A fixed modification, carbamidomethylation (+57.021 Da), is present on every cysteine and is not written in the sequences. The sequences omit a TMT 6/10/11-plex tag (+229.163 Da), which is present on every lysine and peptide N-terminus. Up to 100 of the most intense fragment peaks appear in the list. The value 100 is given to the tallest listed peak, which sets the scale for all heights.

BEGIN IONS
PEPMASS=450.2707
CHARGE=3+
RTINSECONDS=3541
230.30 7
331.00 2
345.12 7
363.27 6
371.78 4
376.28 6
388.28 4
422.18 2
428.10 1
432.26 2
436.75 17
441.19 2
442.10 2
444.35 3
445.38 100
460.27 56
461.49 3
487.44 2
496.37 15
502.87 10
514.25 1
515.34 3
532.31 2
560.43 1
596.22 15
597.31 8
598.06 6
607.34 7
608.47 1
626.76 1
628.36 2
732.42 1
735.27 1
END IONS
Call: DDFPLRK
Match confidence: almost certain
Theoretical neutral mass: 1347.7916 Da
Share of listed intensity explained: 73%
Cleavages seen: 5 of 6
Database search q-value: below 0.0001
Observed mass: 1347.790 Da
Residues whose order the peaks leave open: P4-L5
Annotation: 345.12 -> b1+ | 371.78 -> y4++ | 376.28 -> y1+ | 432.26 -> a2+ | 436.75 -> y5-NH3++ or y5-H2O++ | 444.35 -> precursor-H2O+++ | 445.38 -> y5++ | 460.27 -> b2+ | 487.44 -> b6++ | 502.87 -> y6++ | 515.34 -> y2-NH3+ | 532.31 -> y2+ | 607.34 -> b3+ | 608.47 -> b3+ 13C

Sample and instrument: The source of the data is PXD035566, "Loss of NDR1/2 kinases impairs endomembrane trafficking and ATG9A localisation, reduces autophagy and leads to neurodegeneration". The sample comes from Mus musculus. Conditions of this sample: strain: C57BL/6J background; material: hippocampus; time: postnatal day 20; extract: total proteome (phospho-enrichment flow-through), high-pH reversed-phase fraction; tmt mix: 5 control and 5 Ndr1/2 double knockout hippocampi; fraction: high-pH fraction 4. Proteolysis: trypsin. Fragment spectra were generated by CID and measured on Orbitrap Eclipse. Fragments were measured at unit resolution, so match them within 0.5 m/z.